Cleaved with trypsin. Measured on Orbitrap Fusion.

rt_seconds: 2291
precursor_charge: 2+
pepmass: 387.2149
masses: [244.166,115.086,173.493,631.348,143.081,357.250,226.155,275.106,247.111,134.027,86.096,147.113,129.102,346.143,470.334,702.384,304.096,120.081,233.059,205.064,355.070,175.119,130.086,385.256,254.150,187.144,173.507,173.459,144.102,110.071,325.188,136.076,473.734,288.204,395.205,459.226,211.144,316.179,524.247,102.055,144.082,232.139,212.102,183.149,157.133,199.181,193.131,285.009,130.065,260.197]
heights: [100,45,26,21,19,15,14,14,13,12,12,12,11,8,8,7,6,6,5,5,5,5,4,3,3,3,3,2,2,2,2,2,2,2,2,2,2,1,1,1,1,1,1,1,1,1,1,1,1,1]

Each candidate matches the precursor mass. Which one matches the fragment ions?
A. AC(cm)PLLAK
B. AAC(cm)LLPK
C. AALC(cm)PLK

B, peptide AAC(cm)LLPK. Matched ions (b and y): 3 for A, 9 for B and 7 for C.

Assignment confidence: 99%
Peak labels:
* 86.10 = immonium L/I
* 115.09 = a2
* 129.10 = y1-H2O
* 130.09 = y1-NH3
* 143.08 = b2
* 147.11 = y1
* 183.15 = int LP-CO
* 205.06 = int AC(cm)-CO
* 211.14 = int LP
* 226.16 = y2-H2O
* 233.06 = int AC(cm)
* 244.17 = y2
* 247.11 = int C(cm)L-CO
* 275.11 = int C(cm)L
* 304.10 = b3
* 316.18 = y5^2
* 346.14 = int AC(cm)L
* 357.25 = y3
* 459.23 = int AC(cm)LL
* 470.33 = y4
* 631.35 = y5
* 702.38 = y6